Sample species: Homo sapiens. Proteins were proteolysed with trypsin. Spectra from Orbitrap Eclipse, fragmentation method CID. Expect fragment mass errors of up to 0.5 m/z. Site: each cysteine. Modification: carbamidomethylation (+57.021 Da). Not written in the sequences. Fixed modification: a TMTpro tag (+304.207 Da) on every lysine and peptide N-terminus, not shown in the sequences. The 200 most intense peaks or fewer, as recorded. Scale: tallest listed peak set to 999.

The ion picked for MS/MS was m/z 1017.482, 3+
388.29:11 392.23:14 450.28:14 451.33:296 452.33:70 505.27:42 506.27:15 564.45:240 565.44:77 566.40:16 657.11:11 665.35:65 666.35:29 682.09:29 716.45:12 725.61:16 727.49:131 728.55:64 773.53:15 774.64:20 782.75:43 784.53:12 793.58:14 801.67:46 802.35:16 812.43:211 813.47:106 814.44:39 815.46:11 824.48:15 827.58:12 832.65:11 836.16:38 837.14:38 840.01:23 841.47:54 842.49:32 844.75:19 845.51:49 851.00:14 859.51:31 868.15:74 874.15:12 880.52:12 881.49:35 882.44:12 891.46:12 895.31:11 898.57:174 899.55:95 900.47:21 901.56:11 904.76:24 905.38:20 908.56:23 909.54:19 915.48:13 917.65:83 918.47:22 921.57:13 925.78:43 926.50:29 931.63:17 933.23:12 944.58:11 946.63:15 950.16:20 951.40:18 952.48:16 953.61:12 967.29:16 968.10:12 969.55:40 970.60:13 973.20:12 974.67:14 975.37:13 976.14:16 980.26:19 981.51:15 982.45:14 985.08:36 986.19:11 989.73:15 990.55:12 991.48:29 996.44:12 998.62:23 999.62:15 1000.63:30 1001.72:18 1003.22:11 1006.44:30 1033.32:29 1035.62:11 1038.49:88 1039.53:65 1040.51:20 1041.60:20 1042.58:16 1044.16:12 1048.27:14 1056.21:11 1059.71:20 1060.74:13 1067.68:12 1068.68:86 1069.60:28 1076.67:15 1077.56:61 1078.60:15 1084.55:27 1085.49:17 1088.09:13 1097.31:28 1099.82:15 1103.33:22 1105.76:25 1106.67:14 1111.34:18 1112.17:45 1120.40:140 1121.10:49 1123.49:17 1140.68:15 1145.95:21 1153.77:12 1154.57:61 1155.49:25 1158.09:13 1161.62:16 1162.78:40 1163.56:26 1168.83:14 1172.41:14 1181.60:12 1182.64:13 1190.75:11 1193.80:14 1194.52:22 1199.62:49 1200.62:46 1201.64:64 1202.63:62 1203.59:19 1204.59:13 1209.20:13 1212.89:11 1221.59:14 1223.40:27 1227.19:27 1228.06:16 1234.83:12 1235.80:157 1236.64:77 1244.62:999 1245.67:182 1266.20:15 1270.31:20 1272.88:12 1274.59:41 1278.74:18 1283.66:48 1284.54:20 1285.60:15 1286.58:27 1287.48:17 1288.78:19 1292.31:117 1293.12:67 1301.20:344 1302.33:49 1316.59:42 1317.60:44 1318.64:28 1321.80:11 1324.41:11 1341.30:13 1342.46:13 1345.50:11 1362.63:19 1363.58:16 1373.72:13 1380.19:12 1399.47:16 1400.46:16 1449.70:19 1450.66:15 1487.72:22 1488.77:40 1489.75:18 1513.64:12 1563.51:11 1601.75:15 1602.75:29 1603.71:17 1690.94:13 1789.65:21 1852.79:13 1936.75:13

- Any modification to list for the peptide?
  No, nothing to report.

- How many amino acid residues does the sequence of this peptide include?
  Residues: 21.

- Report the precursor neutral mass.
  Applying (m/z − 1.00728) × 3 yields 3049.424 Da.

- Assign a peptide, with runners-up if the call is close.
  {"SICFPEYDGNNSYDDAGNYIK": 0.99}

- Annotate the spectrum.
  451.33 y1 | 452.33 y1 iso1 | 505.27 b2 | 506.27 b2 iso1 | 564.45 y2 | 565.44 y2 iso1 | 665.35 b3 | 666.35 b3 iso1 | 727.49 y3 | 728.55 y3 iso1 | 812.43 b4 | 813.47 b4 iso1 | 841.47 y4 | 842.49 y4 iso1 | 868.15 y13++ | 898.57 y5 | 899.55 y5 iso1 | 917.65 b13-H2O++ | 926.50 b13++ | 969.55 y6 | 970.60 y6 iso1 | 1038.49 b6 | 1039.53 b6 iso1 | 1084.55 y7 | 1085.49 y7 iso1 | 1120.40 y17++ | 1199.62 y8 | 1200.62 y8 iso1 | 1201.64 b7 | 1316.59 b8 | 1487.72 b10

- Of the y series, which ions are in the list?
  y1, y2, y3, y4, y5, y6, y7, y8, y13 and y17.